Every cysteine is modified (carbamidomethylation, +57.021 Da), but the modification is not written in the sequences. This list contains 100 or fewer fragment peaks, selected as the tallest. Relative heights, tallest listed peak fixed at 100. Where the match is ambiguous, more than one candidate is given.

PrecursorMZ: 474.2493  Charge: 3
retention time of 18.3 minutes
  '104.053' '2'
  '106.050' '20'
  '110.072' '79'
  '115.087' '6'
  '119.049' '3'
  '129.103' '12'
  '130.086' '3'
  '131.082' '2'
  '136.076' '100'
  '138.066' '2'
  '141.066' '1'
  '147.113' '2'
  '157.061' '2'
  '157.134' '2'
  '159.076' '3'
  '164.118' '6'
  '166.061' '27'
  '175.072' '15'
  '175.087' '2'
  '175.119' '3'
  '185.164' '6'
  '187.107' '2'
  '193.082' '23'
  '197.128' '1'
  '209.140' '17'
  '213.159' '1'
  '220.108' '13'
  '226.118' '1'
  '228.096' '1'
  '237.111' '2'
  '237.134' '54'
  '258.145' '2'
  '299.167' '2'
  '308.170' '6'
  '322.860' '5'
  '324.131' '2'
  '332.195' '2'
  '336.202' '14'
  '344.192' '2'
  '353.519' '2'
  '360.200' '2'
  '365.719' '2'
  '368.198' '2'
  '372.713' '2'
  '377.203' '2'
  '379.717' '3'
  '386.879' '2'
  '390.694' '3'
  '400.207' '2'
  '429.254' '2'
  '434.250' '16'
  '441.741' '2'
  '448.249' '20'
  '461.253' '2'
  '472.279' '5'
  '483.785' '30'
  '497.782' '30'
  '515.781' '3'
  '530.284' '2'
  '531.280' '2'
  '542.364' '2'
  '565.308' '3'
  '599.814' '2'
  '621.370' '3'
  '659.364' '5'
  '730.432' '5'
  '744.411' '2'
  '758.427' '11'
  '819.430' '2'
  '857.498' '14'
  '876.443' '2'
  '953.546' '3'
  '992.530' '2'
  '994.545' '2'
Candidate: VHVLTHGLHYASS (0.99)
Mods: none
Calculated mass: 1419.7259 Da
Intensity explained: 62%
Source protein: Branched-chain-amino-acid aminotransferase (ilvE, A0A0H3CB77)
Protein positions: 27-39
Cleavage: one end was not made by the enzyme
Order not shown by the fragments: V1-H2, L4-G7, Y10-A11
Identified fragments: immonium Y at 136.08, immonium H at 110.07, b2 at 237.13, b9++ at 497.78, y2 at 193.08, y1 at 106.05, a2 at 209.14, y2-H2O at 175.07, b8 at 857.50, b3 at 336.20, int. VL-CO at 185.16, int. HGL at 308.17, int. AS at 159.08, int. AS-CO at 131.08, b7++ at 372.71, b8++ at 429.25, b7 at 744.41, b9 at 994.55, int. VL at 213.16, int. AS-H2O at 141.07

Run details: This one is from Caulobacter vibrioides. The sample: strain: NA1000 derivative; material: cells; extract: anti-FLAG co-immunoprecipitation after formaldehyde crosslinking. The proteins underwent trypsin digestion. MS instrument: Q Exactive Plus | fragmentation: HCD.